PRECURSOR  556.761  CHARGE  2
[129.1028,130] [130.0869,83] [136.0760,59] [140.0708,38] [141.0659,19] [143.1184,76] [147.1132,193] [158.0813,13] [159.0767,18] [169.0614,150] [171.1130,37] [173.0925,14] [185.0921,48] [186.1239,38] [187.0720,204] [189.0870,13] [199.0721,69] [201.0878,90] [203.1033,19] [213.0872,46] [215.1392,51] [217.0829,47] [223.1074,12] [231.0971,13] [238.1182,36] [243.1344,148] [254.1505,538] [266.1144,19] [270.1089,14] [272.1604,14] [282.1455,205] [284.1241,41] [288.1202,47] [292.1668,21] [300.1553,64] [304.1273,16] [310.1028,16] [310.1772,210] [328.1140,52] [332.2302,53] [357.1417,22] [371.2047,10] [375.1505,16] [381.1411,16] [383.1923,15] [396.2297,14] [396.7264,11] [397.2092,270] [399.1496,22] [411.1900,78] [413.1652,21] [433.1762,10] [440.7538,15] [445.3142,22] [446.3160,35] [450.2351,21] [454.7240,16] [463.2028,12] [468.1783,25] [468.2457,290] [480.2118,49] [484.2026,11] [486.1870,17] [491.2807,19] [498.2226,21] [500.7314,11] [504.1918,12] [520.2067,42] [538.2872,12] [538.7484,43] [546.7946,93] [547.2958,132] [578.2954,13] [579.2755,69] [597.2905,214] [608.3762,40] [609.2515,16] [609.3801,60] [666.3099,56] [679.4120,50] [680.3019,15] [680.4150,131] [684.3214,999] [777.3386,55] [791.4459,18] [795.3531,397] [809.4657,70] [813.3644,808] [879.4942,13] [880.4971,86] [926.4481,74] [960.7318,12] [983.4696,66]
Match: EGIESQ[+0.9840]ASYK
Confidence: 99%
Molecular formula: C47H73N11O20
Share of listed intensity explained: 70%
Bond coverage: 9 of 9
Protein's organism: Homo sapiens
Neutral mass: 1111.507 Da
Stretches of unproven order: none
Matched peaks: 129.10 -> y_1-18, 130.09 -> y_1-17, 136.08 -> Y immonium, 143.12 -> GI-28 internal, 147.11 -> y_1, 159.08 -> a_2, 169.06 -> b_2-18, 171.11 -> GI internal, 173.09 -> Q[+0.9840]A-28 internal, 187.07 -> b_2, 189.09 -> ES-28 internal, 199.07 -> ES-18 internal, 201.09 -> Q[+0.9840]A internal, 215.14 -> IE-28 internal, 217.08 -> ES internal, 243.13 -> IE internal, 270.11 -> SQ[+0.9840]A-18 internal, 272.16 -> a_3, 282.15 -> b_3-18, 288.12 -> SQ[+0.9840]A internal, 292.17 -> y_2-18, 300.16 -> b_3, 310.18 -> y_2, 375.15 -> SQ[+0.9840]AS internal, 397.21 -> y_3, 411.19 -> b_4-18, 450.24 -> y_4-18, 454.72 -> y_8-18^2, 468.25 -> y_4, 498.22 -> b_5-18, 579.28 -> y_5-18, 597.29 -> y_5, 666.31 -> y_6-18, 684.32 -> y_6, 795.35 -> y_7-18, 813.36 -> y_7, 926.45 -> y_8, 983.47 -> y_9

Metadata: The specimen is from Homo sapiens. The enzyme used for digestion was trypsin. The technique used to fragment the peptides was HCD.